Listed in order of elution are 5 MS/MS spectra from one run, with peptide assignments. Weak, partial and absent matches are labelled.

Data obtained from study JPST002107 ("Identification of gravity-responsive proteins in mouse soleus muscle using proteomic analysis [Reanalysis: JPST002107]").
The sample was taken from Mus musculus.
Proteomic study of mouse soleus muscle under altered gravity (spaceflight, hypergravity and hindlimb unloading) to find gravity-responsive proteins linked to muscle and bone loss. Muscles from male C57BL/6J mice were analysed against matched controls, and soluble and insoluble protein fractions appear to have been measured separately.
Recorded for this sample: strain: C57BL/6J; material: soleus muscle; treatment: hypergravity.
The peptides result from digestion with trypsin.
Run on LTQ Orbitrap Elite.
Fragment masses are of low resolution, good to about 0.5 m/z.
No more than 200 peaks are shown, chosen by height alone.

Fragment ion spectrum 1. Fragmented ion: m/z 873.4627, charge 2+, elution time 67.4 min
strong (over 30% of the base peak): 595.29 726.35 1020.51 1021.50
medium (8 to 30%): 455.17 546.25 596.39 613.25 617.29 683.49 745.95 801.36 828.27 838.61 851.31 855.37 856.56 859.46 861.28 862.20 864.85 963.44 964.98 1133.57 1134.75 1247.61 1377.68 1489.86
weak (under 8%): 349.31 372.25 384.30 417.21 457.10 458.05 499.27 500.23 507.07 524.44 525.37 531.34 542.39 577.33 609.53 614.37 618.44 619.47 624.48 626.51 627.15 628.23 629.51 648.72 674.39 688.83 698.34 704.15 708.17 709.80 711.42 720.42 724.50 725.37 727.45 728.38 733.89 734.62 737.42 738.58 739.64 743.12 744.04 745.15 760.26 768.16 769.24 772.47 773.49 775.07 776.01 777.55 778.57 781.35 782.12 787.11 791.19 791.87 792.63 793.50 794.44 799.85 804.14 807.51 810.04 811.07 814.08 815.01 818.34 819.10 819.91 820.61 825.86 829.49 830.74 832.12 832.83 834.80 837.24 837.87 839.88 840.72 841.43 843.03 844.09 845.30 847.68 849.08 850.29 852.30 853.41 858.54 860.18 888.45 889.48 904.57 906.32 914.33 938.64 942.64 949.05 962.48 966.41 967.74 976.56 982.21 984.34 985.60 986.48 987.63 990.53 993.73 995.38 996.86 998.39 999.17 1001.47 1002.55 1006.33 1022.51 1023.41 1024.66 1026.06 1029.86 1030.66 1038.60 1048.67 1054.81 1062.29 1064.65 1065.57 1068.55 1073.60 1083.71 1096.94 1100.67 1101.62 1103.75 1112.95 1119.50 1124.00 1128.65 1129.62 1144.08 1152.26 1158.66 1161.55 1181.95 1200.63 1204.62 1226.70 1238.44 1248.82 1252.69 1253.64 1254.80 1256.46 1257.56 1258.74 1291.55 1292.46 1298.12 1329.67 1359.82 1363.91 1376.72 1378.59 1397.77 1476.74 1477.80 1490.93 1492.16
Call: no reliable match
Precursor neutral mass: 1744.911 Da

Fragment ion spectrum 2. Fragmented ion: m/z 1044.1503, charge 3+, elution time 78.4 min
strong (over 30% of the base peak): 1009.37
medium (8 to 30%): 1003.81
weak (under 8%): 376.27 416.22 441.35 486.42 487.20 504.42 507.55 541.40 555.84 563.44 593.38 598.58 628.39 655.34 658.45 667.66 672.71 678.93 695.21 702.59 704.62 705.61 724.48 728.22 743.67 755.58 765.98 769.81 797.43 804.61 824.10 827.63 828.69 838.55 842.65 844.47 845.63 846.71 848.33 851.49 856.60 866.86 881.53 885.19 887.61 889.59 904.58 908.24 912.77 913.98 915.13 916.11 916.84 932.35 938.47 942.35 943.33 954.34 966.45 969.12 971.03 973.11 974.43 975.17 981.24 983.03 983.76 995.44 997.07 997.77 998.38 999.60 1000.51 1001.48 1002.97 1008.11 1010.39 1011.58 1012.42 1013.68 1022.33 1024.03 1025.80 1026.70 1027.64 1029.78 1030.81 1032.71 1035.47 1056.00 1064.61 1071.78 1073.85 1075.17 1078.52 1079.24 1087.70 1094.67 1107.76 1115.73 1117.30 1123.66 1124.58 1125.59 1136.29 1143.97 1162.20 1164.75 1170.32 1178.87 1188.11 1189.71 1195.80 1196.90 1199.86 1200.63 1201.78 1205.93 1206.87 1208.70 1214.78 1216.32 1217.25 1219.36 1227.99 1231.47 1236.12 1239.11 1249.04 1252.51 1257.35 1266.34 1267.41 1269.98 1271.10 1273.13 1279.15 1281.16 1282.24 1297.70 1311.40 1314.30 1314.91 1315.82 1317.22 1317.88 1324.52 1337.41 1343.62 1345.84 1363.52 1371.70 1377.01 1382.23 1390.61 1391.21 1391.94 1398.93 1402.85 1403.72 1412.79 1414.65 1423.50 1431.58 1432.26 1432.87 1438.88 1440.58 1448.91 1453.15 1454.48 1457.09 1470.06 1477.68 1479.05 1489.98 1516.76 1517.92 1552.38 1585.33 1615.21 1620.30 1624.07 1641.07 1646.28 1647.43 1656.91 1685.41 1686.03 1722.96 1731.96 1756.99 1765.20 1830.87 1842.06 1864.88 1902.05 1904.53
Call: unidentified
Precursor neutral mass: 3129.429 Da

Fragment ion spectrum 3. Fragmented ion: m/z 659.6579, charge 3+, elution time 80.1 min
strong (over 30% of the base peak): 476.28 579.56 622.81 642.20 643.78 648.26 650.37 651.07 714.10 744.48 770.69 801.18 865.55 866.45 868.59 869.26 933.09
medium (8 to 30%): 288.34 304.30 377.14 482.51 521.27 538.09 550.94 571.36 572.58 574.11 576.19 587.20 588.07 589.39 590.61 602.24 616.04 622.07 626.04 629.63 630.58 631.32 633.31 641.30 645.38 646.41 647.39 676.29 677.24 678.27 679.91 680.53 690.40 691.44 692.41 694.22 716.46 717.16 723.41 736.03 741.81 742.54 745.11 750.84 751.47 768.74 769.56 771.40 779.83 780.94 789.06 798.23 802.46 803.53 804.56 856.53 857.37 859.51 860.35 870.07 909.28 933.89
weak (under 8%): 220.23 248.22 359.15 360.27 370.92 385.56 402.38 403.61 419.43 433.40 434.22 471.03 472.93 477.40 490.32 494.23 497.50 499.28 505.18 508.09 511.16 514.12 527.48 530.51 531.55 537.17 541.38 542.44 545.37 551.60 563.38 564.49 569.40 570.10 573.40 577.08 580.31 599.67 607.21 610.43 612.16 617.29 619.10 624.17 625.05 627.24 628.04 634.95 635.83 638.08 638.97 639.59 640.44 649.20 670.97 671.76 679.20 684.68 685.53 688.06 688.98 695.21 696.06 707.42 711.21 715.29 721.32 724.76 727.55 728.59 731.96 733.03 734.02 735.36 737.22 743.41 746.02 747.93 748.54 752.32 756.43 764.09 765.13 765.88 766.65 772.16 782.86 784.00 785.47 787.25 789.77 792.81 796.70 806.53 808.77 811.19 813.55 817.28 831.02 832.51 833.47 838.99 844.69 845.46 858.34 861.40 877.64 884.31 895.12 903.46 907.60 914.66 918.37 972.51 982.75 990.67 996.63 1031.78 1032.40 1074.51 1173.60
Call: C[Carbamidomethyl]SELEEELK[Carbamidomethyl]NVTNNLK
Assignment confidence: about even, 60%
Could also be: C[Carbamidomethyl]SELEE[Carbamidomethyl]ELKNVTNNLK, less likely, 5%; C[Carbamidomethyl]SELEEE[Carbamidomethyl]LKNVTNNLK, less likely, 5%
The site of the modification is ambiguous.
Precursor neutral mass: 1975.952 Da
Identified fragments (best match): 377.14 -> b_3 | 550.94 -> y_9²⁺ | 589.39 -> y_5 | 645.38 -> b_10²⁺ | 679.91 -> y_11²⁺ | 744.48 -> y_12²⁺ | 801.18 -> y_13²⁺ | 802.46 -> y_7 | 803.53 -> y_7+i | 859.51 -> b_14²⁺ | 865.55 -> y_14²⁺ | 909.28 -> y_15²⁺

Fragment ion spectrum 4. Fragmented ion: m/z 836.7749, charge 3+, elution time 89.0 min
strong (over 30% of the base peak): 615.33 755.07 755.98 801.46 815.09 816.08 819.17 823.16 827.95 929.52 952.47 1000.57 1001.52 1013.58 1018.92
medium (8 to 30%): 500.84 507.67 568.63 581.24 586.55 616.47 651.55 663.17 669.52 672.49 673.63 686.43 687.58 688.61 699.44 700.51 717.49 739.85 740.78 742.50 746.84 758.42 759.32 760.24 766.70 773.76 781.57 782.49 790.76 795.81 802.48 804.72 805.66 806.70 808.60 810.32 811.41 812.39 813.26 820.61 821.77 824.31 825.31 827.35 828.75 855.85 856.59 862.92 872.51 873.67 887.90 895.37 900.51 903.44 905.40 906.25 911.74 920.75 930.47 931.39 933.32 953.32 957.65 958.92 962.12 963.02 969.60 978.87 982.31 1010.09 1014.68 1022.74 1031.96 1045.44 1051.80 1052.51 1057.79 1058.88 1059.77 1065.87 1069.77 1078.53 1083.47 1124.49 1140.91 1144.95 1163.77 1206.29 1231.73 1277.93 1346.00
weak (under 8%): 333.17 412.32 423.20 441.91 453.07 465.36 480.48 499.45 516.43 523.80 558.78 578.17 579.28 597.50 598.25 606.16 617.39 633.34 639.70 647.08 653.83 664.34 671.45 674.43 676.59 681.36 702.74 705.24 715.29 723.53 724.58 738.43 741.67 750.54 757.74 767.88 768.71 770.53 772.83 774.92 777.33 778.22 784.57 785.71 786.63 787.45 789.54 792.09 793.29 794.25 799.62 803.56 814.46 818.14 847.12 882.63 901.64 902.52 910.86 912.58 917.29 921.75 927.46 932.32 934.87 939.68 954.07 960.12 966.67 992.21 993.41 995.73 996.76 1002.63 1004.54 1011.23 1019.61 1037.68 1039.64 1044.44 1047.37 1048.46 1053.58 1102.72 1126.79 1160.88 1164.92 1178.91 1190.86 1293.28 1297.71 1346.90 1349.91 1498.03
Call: SSLK[Carbamidomethyl]LLSNLFANYAGADAPADKGK
Assignment confidence: less likely, 35%
Could also be: [Carbamidomethyl]-SSLKLLSNLFANYAGADAPADKGK, less likely, 35%
The site of the modification is ambiguous.
Precursor neutral mass: 2507.303 Da
Identified fragments (best match): 615.33 -> y_6 | 686.43 -> y_7 | 687.58 -> y_7+i | 699.44 -> b_6 | 755.07 -> b_13²⁺ | 790.76 -> b_14²⁺ | 801.46 -> y_8 | 802.48 -> y_8+i | 819.17 -> b_15²⁺ | 872.51 -> y_9 | 900.51 -> b_8 | 901.64 -> b_8+i | 905.40 -> y_18²⁺ | 929.52 -> y_10 | 930.47 -> y_10+i | 962.12 -> y_19²⁺ | 1000.57 -> y_11 | 1001.52 -> y_11+i | 1013.58 -> b_9 | 1014.68 -> b_9+i | 1018.92 -> y_20²⁺ | 1231.73 -> b_11

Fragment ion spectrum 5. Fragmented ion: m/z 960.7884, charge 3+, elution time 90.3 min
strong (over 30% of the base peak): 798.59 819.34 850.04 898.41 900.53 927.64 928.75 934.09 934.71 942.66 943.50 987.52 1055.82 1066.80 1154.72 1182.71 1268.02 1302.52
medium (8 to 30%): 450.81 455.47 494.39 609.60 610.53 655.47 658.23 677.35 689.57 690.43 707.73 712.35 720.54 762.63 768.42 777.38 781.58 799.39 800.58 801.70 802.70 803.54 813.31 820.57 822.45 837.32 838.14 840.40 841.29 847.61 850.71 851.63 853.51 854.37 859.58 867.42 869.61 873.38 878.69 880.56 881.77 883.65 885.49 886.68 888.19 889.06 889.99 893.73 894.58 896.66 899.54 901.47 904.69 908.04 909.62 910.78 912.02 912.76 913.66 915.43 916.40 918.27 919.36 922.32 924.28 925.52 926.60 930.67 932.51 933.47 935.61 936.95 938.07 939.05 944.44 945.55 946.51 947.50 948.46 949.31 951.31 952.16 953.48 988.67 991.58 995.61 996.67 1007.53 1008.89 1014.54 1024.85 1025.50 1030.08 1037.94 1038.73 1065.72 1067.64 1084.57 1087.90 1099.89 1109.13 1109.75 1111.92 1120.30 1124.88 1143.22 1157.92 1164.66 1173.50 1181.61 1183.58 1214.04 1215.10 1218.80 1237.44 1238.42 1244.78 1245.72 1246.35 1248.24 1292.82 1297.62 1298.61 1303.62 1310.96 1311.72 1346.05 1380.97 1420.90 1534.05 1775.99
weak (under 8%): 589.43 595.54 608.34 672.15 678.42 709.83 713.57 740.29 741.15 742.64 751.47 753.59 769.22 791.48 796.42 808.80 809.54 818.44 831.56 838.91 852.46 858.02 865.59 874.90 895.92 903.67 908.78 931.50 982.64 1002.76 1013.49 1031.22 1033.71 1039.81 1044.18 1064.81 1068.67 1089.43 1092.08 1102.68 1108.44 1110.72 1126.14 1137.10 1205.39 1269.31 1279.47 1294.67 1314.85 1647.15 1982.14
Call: SVTS[Phospho]PISDFPAPPPYSAVSPPPEAFSR
Assignment confidence: more likely than not, 65%
Could also be: SVTSPIS[Phospho]DFPAPPPYSAVSPPPEAFSR, less likely, 15%
The site of the modification is ambiguous.
Precursor neutral mass: 2879.343 Da
Identified fragments (best match): 801.70 -> y_15²⁺ | 803.54 -> y_7 | 819.34 -> b_15²⁺ | 850.04 -> y_16²⁺ | 867.42 -> b_8 | 885.49 -> y_17²⁺ | 900.53 -> y_8 | 901.47 -> y_8+i | 916.40 -> b_9-H3PO4 | 934.09 -> y_18²⁺ | 947.50 -> b_18²⁺ | 987.52 -> y_9 | 988.67 -> y_9+i | 1007.53 -> y_19²⁺ | 1013.49 -> b_10-H3PO4 | 1014.54 -> b_9 | 1084.57 -> b_11-H3PO4 | 1181.61 -> b_12-H3PO4 | 1182.71 -> b_11 | 1183.58 -> b_11+i | 1244.78 -> y_12 | 1279.47 -> b_12